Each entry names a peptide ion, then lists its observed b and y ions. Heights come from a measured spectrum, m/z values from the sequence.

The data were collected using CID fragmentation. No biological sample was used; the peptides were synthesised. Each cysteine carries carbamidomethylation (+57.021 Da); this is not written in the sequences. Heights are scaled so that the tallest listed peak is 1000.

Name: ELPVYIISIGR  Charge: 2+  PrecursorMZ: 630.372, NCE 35
232.14 [40] y2+ / 243.13 [30] b2+ / 345.22 [50] y3+ / 432.26 [210] y4+ / 439.26 [10] b4+ / 509.31 [1000] y9++
545.34 [300] y5+ / 565.85 [30] y10++ / 602.32 [170] b5+ / 658.42 [140] y6+ / 715.40 [60] b6+ / 821.49 [130] y7+
828.49 [80] b7+ / 915.52 [40] b8+ / 920.56 [10] y8+ / 1017.61 [210] y9+ / 1028.60 [50] b9+ / 1085.62 [10] b10+

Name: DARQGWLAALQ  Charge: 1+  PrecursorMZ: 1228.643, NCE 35
827.42 [20] b7+ / 898.45 [20] b8+ / 969.49 [40] b9+ / 1042.58 [30] y9+ / 1082.57 [130] b10+ / 1113.62 [1000] y10+

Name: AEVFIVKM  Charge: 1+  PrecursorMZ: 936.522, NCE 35
278.15 [40] y2+ / 300.16 [170] b3+ / 377.22 [150] y3+ / 447.22 [380] b4+ / 490.31 [110] y4+ / 560.31 [1000] b5+
637.37 [130] y5+ / 659.38 [790] b6+ / 736.44 [270] y6+ / 787.47 [70] b7+

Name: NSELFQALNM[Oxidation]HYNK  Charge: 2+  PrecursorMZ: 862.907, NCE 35
261.16 [95] y2+ / 331.12 [143] b3+ / 424.22 [238] y3+ / 444.21 [143] b4+ / 503.74 [95] y8++ / 561.28 [190] y4+
567.77 [143] y9++ / 591.28 [238] b5+ / 641.31 [95] y10++ / 651.30 [48] b11++ / 697.85 [286] y11++ / 708.31 [238] y5+
719.34 [381] b6+ / 732.83 [95] b12++ / 762.37 [333] y12++ / 790.37 [428] b7+ / 805.89 [571] y13++ / 822.36 [1000] y6+
903.46 [190] b8+ / 935.44 [333] y7+ / 1006.48 [571] y8+ / 1134.54 [381] y9+ / 1164.54 [95] b10+ / 1281.60 [476] y10+
1301.59 [238] b11+ / 1394.69 [143] y11+ / 1464.66 [190] b12+ / 1523.73 [95] y12+ / 1578.70 [190] b13+

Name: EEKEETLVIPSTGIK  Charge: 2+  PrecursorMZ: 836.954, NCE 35
387.19 [29] b3+ / 418.27 [15] y4+ / 505.30 [29] y5+ / 516.23 [59] b4+ / 584.81 [44] b10++ / 602.35 [1000] y6+
628.32 [15] b11++ / 645.27 [59] b5+ / 707.91 [294] y13++ / 715.43 [618] y7+ / 746.32 [44] b6+ / 763.90 [59] b14++
772.43 [162] y14++ / 814.50 [456] y8+ / 859.40 [74] b7+ / 927.59 [206] y9+ / 958.47 [177] b8+ / 1028.64 [235] y10+
1071.56 [353] b9+ / 1157.68 [162] y11+ / 1168.61 [15] b10+ / 1286.72 [132] y12+ / 1526.79 [15] b14+

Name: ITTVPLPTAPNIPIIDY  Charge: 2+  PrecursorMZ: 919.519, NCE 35
297.11 [20] y2+ / 410.19 [60] y3+ / 415.26 [120] b4+ / 512.31 [10] b5+ / 620.33 [740] y5+ / 625.39 [270] b6+
722.44 [20] b7+ / 733.41 [40] y6+ / 823.49 [150] b8+ / 847.46 [20] y7+ / 894.53 [400] b9+ / 944.51 [1000] y8+
1015.55 [290] y9+ / 1105.63 [30] b11+ / 1116.59 [20] y10+ / 1213.65 [540] y11+ / 1218.71 [790] b12+ / 1326.73 [10] y12+
1423.78 [350] y13+ / 1428.85 [130] b14+ / 1541.93 [40] b15+

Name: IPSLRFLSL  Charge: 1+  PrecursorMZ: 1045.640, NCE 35
411.26 [10] b4+ / 567.36 [190] b5+ / 635.39 [40] y5+ / 714.43 [60] b6+ / 748.47 [80] y6+ / 827.51 [90] b7+
835.50 [160] y7+ / 914.55 [230] b8+ / 932.56 [1000] y8+

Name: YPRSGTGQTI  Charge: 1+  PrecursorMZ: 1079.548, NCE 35
417.22 [90] b3+ / 418.23 [10] y4+ / 504.26 [30] b4+ / 561.28 [10] b5+ / 576.30 [20] y6+ / 662.33 [30] b6+
663.33 [60] y7+ / 719.35 [60] b7+ / 819.43 [1000] y8+ / 847.41 [150] b8+ / 916.48 [70] y9+ / 948.45 [270] b9+

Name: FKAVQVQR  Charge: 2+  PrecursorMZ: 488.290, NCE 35
175.12 [60] y1+ / 276.17 [280] b2+ / 303.18 [40] y2+ / 347.21 [90] b3+ / 402.25 [70] y3+ / 414.76 [200] y7++
446.28 [90] b4+ / 530.30 [220] y4+ / 574.33 [20] b5+ / 629.37 [270] y5+ / 673.40 [20] b6+ / 700.41 [1000] y6+
801.46 [20] b7+